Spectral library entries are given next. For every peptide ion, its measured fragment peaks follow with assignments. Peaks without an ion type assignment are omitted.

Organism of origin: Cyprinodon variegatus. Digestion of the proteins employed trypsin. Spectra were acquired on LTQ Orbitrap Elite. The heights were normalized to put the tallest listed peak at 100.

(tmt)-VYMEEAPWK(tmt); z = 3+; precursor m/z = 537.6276
- 102.054;24.6 [immonium E]
- 104.053;8.9 [immonium M]
- 136.076;2.4 [immonium Y]
- 141.102;3.9 [int(AP-CO)]
- 159.092;8.4 [immonium W]
- 169.097;1.6 [int(AP)]
- 230.170;49.1 [tag ion]
- 241.082;2.2 [int(EE-H2O)]
- 256.144;11.9 [int(PW-CO)]
- 259.092;1.6 [int(EE)]
- 261.091;1.6 [int(ME)]
- 273.168;3.2 [y2-NH3++]
- 284.140;1.6 [int(PW)]
- 301.244;21.6 [a1]
- 329.239;35.3 [b1]
- 330.208;13.0 [y3++]
- 376.276;68.5 [y1]
- 464.308;6.2 [a2]
- 492.302;66.2 [b2]
- 562.355;100.0 [y2]
- 595.349;15.8 [a3]
- 623.342;57.9 [b3]
- 659.408;58.6 [y3]
- 724.390;26.9 [a4]
- 752.385;78.7 [b4]
- 853.433;24.0 [a5]
- 881.426;39.7 [b5]
- 924.463;3.6 [a6]
- 952.462;19.5 [b6]
Assignment confidence: firm